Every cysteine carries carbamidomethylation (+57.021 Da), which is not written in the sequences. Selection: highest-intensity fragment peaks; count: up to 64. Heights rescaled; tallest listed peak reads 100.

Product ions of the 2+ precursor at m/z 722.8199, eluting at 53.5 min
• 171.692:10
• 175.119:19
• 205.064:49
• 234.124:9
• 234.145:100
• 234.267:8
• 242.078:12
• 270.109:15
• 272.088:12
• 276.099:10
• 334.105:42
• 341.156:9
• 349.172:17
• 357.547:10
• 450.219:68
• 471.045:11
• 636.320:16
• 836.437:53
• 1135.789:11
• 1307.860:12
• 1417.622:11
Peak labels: b2 205.064, y2 234.145, b3-CH4SO 270.109, int(M[Oxidation]Q) 276.099, b3 334.105, y3 349.172, y4 450.219, y6 636.320, y8 836.437
Candidate: M[Oxidation]GEM[Oxidation]QLSSVTDSK
Match probability: 0.99
Other possibilities: nothing close
Elemental formula: C56H97N15O25S2
Mass error: +2.1 ppm
Bonds covered: 7 of 12
Organism: Mus musculus

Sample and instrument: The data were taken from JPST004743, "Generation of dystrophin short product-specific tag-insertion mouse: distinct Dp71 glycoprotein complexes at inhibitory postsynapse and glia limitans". The sample derives from Mus musculus. enzyme=trypsin. Setup: Q Exactive, HCD.